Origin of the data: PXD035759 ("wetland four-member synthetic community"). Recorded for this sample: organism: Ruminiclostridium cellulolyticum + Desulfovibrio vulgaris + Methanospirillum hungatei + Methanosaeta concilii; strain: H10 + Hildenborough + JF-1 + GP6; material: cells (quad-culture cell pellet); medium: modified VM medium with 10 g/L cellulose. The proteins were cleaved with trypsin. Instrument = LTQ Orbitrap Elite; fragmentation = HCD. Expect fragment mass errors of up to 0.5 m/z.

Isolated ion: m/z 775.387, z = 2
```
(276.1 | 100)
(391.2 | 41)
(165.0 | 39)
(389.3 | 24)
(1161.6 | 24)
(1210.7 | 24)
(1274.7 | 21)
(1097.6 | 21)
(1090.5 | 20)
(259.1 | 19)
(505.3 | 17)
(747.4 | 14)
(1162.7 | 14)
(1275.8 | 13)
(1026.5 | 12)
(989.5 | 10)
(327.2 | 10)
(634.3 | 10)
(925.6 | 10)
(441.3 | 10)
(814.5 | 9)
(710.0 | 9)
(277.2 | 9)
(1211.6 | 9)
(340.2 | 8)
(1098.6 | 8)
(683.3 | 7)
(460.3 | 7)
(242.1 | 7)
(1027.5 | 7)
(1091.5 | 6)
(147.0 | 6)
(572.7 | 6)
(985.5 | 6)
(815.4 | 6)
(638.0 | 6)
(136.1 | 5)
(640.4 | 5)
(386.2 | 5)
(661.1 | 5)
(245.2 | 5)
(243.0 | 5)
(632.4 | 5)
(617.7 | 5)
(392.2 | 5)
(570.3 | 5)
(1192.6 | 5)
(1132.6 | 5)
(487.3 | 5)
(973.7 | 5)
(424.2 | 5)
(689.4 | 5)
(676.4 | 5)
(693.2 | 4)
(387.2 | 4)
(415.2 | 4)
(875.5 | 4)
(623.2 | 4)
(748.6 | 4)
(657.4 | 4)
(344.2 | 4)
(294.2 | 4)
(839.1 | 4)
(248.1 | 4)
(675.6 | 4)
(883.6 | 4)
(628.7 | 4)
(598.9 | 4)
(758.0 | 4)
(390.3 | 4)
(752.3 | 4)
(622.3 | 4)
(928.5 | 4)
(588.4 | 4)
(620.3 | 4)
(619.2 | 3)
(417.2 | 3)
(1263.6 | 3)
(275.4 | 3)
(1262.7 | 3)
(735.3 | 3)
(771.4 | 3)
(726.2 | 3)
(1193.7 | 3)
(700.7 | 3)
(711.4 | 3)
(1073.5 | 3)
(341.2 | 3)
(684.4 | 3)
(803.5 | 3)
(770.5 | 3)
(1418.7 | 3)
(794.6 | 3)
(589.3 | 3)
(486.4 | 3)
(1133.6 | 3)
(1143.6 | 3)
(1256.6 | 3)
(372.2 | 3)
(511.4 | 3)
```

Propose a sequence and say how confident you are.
{"FQLATNQLENPM[+15.9949]K": "99%"}

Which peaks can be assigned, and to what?
294.2 y2; 391.2 y3; 505.3 y4; 634.3 y5; 747.4 y6; 875.5 y7; 989.5 y8; 1090.5 y9; 1161.6 y10; 1274.7 y11; 276.1 b2; 389.3 b3; 460.3 b4; 803.5 b7; 487.3 y4-H2O; 1073.5 y9-NH3; 1143.6 y10-H2O; 259.1 b2-NH3; 372.2 b3-NH3; 657.4 b6-H2O; 248.1 a2; 390.3 b3 isotope; 392.2 y3 isotope; 748.6 y6 isotope; 1091.5 y9 isotope; 1162.7 y10 isotope; 1275.8 y11 isotope

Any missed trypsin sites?
No.

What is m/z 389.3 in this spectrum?
The annotation at m/z 389.3 is b3, which stands for the first 3 residues (FQL), charge 1+.

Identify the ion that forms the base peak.
Ion b2 is the peak at m/z 276.1: the first 2 residues (FQ), charge 1+.

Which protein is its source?
Large ribosomal subunit protein uL29 (rpmC, B8I7Y7, Ruminiclostridium cellulolyticum), residues 30 to 42.